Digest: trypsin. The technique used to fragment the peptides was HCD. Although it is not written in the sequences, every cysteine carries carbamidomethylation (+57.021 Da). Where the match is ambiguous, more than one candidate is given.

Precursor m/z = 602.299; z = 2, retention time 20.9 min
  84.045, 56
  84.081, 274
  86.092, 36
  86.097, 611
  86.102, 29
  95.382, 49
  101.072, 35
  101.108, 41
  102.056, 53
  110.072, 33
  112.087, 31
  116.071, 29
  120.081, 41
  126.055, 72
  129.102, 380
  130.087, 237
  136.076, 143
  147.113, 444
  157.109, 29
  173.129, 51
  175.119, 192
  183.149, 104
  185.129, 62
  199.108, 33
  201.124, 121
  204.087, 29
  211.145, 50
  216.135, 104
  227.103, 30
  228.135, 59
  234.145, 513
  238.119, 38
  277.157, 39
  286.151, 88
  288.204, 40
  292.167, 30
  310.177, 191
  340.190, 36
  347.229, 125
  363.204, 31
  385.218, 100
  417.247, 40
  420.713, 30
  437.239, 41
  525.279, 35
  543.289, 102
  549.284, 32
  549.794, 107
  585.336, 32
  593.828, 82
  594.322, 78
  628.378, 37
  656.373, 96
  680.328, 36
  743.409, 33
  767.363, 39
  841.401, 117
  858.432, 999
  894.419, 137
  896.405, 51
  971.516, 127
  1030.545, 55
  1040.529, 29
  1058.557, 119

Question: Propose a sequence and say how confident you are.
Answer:
- PPIEGGEVDYK - 95%

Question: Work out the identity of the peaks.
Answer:
immonium L/I	86.097
y1	147.113
y1-H2O	129.102
immonium K-NH3	84.081
y1-NH3	130.087
y2	310.177
immonium Y	136.076
b9	894.419
immonium E-H2O	84.045
immonium E	102.056
y8	896.405
b4	437.239
immonium K	101.108
y7	767.363
b7	680.328
int. PIE	340.190
y2-H2O	292.167

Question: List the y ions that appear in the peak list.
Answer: y1, y2, y7 and y8.